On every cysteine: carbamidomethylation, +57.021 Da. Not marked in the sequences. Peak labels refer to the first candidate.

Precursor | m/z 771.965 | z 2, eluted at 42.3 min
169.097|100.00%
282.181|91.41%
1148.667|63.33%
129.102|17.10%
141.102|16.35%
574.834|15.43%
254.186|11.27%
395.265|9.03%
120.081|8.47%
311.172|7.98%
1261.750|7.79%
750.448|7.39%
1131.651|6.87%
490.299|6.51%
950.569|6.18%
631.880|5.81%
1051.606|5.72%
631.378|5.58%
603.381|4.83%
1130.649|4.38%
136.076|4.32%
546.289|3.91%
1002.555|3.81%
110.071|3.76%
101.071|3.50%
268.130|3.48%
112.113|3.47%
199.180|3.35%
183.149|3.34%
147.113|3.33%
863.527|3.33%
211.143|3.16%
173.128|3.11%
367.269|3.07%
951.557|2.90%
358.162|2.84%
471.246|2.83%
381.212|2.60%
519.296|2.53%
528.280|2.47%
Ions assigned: 147.113: y(1); 490.299: y(4); 603.381: y(5); 750.448: y(6); 863.527: y(7); 950.569: y(8); 1051.606: y(9); 1148.667: y(10); 574.834: y(10)^2+; 1261.750: y(11); 631.378: y(11)^2+; 169.097: b(2); 282.181: b(3); 395.265: b(4); 129.102: y(1)-H2O; 1130.649: y(10)-H2O; 1131.651: y(10)-NH3; 141.102: a(2); 254.186: a(3); 367.269: a(4); 183.149: LP-CO internal; 211.143: LP internal; 546.289: PTSIF internal; 120.081: imm. F; 631.880: y(11)^2+ isotope
Candidates, best first:
1. [Delta:H(2)C(2)]-AAILPTSIFLTNKK | very likely
Share of listed intensity explained: 89%
Cleavages seen: 10 of 13
Species: Homo sapiens
Measured neutral mass: 1541.915 Da
Stretches of unproven order: A1-A2, T11-K13

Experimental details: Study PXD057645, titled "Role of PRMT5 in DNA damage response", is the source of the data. The sample is from Homo sapiens. Protease used: trypsin. The mass spectrometer used was Orbitrap Exploris 240, with HCD as the fragmentation method.